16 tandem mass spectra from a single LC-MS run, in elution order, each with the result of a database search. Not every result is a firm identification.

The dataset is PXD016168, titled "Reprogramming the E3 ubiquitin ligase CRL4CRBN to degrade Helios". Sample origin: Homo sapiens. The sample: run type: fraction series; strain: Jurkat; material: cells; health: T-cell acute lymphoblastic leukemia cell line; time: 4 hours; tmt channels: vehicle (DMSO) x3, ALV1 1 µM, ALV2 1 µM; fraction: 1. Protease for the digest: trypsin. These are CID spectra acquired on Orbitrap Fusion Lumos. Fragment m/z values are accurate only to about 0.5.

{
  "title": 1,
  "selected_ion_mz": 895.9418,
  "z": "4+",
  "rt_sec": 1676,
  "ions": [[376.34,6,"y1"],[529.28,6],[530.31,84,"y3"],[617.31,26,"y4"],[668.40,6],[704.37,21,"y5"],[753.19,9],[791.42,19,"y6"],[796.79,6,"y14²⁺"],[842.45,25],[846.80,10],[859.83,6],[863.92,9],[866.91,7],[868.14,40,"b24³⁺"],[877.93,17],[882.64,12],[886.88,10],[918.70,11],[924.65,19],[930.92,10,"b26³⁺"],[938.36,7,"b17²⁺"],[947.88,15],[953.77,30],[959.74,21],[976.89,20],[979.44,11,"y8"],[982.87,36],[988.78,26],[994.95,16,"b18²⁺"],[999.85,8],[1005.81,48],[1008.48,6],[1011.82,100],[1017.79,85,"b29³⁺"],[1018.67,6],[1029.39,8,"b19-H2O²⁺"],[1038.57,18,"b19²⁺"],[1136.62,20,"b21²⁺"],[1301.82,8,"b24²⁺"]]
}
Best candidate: (+229.16)-SPSPSSPAAVN(+0.98)HHSSSDISPVSNESTSSSPGK(+229.16) (70%)

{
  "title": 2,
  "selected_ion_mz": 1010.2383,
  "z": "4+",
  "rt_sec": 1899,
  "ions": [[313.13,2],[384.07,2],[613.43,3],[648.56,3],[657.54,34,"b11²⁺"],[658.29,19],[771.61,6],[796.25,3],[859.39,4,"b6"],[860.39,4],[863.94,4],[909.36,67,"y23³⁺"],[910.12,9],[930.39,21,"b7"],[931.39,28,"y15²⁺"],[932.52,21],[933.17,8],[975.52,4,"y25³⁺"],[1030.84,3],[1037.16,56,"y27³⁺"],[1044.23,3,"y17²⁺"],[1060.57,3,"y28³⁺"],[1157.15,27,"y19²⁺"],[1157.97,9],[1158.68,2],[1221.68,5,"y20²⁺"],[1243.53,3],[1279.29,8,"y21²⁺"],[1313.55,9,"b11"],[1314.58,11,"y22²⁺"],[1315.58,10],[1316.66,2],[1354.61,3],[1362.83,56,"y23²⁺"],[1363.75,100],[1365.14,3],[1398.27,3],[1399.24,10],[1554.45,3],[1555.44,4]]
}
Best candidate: (+229.16)-AQETEAAPSQAPADEPEPESAAAQSQEN(+0.98)QDTRPK(+229.16) (40%) / (+229.16)-AQETEAAPSQAPADEPEPESAAAQ(+0.98)SQENQDTRPK(+229.16) (15%) / (+229.16)-AQETEAAPSQAPADEPEPESAAAQSQENQ(+0.98)DTRPK(+229.16) (15%) / (+229.16)-AQETEAAPSQAPADEPEPESAAAQSQ(+0.98)ENQDTRPK(+229.16) (10%)

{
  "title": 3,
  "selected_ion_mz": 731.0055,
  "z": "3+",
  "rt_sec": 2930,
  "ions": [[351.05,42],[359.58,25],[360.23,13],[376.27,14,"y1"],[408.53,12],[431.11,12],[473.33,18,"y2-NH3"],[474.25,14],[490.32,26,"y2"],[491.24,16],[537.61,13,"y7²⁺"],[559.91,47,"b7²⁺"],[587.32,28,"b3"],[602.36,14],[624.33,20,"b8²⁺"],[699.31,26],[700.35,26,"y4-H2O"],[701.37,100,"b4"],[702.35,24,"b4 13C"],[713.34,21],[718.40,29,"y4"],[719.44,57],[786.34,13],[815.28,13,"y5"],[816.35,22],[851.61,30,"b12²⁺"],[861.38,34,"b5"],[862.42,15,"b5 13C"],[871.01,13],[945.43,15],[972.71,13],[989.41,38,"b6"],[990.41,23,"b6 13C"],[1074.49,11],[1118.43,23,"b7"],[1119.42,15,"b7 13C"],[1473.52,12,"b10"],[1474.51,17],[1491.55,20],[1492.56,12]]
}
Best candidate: (+229.16)-EDLNC(+57.02)QEEED(-18.01)PMNK(+229.16) (65%) / (+229.16)-EDLNC(+57.02)QEEE(-18.01)DPMNK(+229.16) (5%)

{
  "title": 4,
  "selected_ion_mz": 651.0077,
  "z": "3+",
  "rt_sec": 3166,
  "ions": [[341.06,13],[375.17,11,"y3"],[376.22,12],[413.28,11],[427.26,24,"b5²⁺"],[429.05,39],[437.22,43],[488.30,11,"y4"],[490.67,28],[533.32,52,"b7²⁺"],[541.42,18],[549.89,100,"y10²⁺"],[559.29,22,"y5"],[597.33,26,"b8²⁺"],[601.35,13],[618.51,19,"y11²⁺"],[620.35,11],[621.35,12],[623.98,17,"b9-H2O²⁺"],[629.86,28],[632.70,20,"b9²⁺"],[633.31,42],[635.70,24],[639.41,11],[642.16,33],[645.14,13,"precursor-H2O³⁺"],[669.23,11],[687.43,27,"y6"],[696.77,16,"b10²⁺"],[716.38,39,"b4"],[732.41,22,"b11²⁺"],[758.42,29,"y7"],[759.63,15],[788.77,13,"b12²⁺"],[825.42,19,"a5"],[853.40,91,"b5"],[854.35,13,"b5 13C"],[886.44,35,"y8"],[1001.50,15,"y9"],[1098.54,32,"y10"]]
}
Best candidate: (+229.16)-LES(+27.99)EHPDQAQAILSR (85%)

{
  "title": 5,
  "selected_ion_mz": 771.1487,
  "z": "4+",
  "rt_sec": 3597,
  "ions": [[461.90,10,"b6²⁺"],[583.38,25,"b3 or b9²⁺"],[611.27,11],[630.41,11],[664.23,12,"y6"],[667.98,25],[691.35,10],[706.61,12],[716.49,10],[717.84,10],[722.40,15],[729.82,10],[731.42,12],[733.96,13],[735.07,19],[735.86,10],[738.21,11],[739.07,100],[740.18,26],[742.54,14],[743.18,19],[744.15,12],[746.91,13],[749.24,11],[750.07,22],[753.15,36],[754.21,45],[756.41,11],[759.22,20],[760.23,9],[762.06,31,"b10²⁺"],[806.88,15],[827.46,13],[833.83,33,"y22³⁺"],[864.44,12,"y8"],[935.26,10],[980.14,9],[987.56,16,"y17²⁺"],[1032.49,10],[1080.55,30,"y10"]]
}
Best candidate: (+229.16)-TDHPEIGEGK(+229.16)PTPALSEEASSS(+27.99)SIR (10%) / (+229.16)-TDHPEIGEGK(+229.16)PTPALSEEASSSS(+27.99)IR (10%) / (+229.16)-TDHPEIGEGK(+229.16)PTPALSEEAS(+27.99)SSSIR (5%) / (+229.16)-TDHPEIGEGK(+229.16)PTPALSEEASS(+27.99)SSIR (5%)

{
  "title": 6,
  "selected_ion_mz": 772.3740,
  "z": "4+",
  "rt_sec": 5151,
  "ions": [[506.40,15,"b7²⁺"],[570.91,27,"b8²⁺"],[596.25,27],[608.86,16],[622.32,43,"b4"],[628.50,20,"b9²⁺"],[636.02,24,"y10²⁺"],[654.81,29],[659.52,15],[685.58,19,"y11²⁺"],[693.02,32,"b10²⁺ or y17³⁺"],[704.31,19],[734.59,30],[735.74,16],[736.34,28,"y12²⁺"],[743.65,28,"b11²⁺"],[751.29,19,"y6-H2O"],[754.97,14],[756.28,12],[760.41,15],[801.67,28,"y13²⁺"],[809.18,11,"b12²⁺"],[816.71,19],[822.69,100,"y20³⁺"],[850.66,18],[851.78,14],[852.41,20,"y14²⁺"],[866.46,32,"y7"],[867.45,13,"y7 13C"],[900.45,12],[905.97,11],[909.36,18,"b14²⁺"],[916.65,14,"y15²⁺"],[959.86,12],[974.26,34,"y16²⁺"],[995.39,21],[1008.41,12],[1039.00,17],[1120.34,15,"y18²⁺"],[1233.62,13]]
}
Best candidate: (+229.16)-PHSAPEYEDETMTVYQIPIHSEQR (90%)

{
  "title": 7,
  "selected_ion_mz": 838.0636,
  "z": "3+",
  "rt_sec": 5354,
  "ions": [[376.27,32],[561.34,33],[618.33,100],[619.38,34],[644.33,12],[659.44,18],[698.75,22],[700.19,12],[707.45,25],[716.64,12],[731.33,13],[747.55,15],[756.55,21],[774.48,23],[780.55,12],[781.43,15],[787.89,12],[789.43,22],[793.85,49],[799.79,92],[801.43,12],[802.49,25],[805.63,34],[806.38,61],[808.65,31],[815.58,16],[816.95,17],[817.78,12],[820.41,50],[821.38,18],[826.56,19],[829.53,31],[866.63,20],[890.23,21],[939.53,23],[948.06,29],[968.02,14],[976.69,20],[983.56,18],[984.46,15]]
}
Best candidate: no reliable match

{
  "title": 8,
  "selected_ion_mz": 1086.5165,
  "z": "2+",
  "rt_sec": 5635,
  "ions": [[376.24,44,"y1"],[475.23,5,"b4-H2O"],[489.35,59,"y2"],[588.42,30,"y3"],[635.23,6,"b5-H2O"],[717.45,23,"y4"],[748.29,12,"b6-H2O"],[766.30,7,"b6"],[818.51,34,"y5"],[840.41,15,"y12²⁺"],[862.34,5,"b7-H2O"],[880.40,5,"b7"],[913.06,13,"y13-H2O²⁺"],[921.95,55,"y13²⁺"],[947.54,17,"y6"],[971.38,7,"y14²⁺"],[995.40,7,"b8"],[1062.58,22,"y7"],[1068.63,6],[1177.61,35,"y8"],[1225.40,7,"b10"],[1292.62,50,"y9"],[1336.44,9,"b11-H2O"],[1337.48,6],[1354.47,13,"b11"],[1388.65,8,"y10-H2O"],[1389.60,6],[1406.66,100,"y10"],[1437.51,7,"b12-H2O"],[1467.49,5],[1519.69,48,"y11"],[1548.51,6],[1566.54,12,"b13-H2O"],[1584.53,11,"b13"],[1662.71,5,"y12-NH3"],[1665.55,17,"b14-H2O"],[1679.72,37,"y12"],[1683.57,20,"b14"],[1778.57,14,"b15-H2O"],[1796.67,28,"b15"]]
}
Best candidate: ETVYC(+57.02)LNDDDETEVLK(+229.16) (99%)

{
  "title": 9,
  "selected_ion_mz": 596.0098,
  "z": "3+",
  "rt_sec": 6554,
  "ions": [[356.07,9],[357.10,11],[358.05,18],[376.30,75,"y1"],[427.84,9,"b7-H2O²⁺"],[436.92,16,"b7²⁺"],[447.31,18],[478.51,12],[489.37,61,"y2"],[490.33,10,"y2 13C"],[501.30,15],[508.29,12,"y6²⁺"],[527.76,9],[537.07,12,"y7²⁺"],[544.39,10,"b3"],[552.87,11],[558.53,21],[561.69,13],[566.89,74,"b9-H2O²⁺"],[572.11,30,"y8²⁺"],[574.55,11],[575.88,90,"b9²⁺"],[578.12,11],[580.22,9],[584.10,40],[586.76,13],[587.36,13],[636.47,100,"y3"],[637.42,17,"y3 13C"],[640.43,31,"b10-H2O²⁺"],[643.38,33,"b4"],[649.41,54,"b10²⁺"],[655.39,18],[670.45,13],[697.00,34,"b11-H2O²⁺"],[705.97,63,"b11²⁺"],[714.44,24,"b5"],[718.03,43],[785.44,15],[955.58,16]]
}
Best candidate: (+229.16)-SQVVAGTN(+0.98)YFIK(+229.16) (95%)

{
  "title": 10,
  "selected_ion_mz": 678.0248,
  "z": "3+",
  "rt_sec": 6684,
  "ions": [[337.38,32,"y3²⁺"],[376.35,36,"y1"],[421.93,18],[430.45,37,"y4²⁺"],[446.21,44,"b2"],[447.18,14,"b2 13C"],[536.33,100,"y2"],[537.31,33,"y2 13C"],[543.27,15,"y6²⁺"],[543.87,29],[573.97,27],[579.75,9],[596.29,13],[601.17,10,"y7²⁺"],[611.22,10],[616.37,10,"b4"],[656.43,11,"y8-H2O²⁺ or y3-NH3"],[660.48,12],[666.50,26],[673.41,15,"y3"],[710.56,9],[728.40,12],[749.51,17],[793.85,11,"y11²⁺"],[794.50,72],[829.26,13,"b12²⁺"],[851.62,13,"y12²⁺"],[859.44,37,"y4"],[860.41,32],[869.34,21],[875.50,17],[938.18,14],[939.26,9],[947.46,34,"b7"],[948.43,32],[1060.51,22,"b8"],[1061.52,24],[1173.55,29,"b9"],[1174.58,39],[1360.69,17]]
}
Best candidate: (+229.16)-TN(+0.98)GLSEDLIWHC(+57.02)K(+229.16) (98%)

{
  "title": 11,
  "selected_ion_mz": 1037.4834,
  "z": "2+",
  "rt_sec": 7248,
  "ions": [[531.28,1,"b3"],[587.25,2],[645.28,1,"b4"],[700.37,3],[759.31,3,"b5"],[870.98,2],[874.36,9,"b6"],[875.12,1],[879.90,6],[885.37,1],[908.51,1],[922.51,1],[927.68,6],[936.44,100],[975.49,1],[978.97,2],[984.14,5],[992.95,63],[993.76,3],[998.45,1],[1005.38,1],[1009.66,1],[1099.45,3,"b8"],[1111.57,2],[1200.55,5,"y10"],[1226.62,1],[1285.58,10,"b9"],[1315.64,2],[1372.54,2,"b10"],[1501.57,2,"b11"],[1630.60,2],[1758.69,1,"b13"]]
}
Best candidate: (+229.16)-DDANNDPQWSEEQLIA (90%)

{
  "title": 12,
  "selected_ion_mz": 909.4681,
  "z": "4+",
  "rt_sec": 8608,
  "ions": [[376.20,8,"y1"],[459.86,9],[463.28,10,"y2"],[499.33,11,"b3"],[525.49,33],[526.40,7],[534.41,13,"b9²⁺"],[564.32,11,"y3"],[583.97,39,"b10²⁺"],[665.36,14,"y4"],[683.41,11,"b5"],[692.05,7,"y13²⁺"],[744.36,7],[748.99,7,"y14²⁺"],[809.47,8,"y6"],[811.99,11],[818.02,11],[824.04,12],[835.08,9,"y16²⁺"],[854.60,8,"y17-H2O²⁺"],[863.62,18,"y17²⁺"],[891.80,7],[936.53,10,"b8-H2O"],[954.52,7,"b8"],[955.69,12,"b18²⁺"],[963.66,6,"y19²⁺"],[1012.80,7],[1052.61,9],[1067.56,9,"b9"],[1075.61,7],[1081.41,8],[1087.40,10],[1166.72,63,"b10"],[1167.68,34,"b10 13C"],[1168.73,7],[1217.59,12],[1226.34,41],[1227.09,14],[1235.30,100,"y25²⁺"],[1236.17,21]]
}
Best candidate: (+229.16)-VGLPSPSSLVPGSSSQLSGN(+0.98)GNSGTSGPSGSTTSK(+229.16) (65%) / (+229.16)-VGLPSPSSLVPGSSSQLSGNGN(+0.98)SGTSGPSGSTTSK(+229.16) (10%)

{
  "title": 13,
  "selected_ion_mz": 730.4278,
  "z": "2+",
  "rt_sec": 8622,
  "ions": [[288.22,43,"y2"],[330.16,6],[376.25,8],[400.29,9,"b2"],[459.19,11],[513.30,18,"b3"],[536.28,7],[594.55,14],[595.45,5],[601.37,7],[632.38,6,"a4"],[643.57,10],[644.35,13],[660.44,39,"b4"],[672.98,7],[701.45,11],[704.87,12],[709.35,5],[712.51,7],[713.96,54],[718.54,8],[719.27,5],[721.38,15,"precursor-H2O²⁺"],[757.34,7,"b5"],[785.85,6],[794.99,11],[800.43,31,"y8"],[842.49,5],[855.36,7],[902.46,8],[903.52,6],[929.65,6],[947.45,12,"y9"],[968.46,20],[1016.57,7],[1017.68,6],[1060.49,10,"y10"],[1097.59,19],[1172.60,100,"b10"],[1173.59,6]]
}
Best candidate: (+229.16)-GILFPGGSVDLR (99%)

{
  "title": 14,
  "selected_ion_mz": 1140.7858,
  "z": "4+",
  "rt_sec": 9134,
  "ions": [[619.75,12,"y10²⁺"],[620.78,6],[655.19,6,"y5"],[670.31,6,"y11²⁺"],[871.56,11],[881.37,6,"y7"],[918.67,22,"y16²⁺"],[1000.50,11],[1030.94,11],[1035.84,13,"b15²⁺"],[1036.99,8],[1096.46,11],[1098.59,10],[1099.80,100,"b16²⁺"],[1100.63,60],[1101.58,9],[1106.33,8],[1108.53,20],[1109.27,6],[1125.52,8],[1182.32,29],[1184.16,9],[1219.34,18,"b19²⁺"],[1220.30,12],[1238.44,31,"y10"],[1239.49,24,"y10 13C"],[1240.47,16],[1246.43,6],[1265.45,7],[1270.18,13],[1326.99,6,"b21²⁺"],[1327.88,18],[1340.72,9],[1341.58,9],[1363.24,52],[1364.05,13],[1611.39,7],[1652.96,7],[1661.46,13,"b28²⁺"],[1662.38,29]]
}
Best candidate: (+229.16)-K(+229.16)EPDAEPAEGEEEEAQPAATDAPNGDLTPEMILSMM(+15.99)DR with an M+1 precursor (75%) / (+229.16)-K(+229.16)EPDAEPAEGEEEEAQPAATDAPN(+0.98)GDLTPEMILSMM(+15.99)DR (5%)

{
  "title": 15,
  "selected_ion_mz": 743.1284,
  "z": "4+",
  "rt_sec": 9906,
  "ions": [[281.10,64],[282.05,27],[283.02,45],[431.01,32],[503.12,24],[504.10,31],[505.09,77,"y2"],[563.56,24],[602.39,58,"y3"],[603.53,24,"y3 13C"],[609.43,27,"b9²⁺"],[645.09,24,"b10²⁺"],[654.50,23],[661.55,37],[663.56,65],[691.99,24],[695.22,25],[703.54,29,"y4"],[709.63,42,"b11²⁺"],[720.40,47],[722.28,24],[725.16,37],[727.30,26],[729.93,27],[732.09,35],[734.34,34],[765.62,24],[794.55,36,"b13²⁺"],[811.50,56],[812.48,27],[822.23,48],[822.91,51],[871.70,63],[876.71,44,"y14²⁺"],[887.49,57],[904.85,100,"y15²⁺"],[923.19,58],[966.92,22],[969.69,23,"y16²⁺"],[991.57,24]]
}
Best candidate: (+229.16)-DLC(+57.02)DGQLEGAEIGSTEITFTPEK(+229.16) with an M+1 precursor (90%)

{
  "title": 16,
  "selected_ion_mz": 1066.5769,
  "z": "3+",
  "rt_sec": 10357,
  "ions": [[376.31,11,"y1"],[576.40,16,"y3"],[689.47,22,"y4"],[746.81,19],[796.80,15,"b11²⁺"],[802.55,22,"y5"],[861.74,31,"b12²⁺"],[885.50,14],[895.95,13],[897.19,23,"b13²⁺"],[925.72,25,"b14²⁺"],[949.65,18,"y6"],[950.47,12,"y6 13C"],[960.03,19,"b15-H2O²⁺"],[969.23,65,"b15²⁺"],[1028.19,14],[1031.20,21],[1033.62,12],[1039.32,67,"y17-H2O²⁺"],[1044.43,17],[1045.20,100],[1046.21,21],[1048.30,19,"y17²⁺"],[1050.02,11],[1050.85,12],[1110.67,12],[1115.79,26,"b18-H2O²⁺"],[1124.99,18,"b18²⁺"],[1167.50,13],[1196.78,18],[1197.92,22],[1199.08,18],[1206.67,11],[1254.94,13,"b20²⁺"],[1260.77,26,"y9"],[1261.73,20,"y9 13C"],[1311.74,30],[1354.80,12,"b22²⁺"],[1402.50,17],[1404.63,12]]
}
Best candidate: (+229.16)-RVESIQC(+57.02)FQNTEAGSPTIM(+15.99)LLSLK(+229.16) with an M+1 precursor (98%)